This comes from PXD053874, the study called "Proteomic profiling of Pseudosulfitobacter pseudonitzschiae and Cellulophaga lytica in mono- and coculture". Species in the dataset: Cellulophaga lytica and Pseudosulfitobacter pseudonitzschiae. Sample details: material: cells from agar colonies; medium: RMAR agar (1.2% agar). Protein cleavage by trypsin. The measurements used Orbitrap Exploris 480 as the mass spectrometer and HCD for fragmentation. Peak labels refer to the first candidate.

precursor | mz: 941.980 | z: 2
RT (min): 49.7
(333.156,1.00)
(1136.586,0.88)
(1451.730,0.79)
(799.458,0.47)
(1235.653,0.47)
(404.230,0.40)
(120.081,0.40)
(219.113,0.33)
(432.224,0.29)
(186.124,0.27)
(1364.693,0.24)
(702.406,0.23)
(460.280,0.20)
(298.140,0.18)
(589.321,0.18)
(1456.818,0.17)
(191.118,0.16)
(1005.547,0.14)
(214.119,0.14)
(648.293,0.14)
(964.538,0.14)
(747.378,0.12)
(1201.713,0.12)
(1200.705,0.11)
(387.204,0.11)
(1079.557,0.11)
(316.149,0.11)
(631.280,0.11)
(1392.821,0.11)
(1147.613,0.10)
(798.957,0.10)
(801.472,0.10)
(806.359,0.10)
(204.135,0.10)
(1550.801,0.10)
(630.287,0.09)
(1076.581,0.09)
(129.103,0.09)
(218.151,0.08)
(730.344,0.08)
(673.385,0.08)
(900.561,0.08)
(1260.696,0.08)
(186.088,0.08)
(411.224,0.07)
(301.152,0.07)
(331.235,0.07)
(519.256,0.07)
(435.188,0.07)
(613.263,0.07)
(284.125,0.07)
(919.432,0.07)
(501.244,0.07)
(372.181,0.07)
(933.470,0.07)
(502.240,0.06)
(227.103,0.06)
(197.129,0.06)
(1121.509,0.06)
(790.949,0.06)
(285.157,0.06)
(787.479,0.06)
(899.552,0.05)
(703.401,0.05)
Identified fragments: 218.151: y(2) +AK, 331.235: y(3) +I, 460.280: y(4) +E, 589.321: y(5) +E, 702.406: y(6) +L, 801.472: y(7) +V, 964.538: y(8) +Y, 1079.557: y(9) +D, 1136.586: y(10) +G, 1235.653: y(11) +V, 1364.693: y(12) +E, 1451.730: y(13) +S, 1550.801: y(14) +V, 219.113: b(2) +FA, 333.156: b(3) +N, 432.224: b(4) +V, 519.256: b(5) +S, 648.293: b(6) +E, 747.378: b(7) +V, 129.103: y(1)-H2O, 501.244: b(5)-H2O, 630.287: b(6)-H2O, 631.280: b(6)-NH3, 730.344: b(7)-NH3, 191.118: a(2), 404.230: a(4), 933.470: prec-NH3 2+, 186.088: int(AN), 186.124: int(NV-CO), 214.119: int(NV), 285.157: int(ANV), 298.140: int(VSE-H2O), 301.152: int(NVS), 316.149: int(VSE), 435.188: int(VGDY), 120.081: imm. F
Assignment: FANVSEVGDYVLEEIAK, probability 99%
PTMs: none; Molecular formula: C85H131N19O29; Monoisotopic mass: 1881.9360 Da; Share of listed intensity explained: 74%; Bonds covered: 14 of 16; From protein: Biopolymer transport protein ExbD/TolR (Celly_1829, F0RC18); Precursor neutral mass: 1881.945 Da; Residues whose order the peaks leave open: F1-A2, A16-K17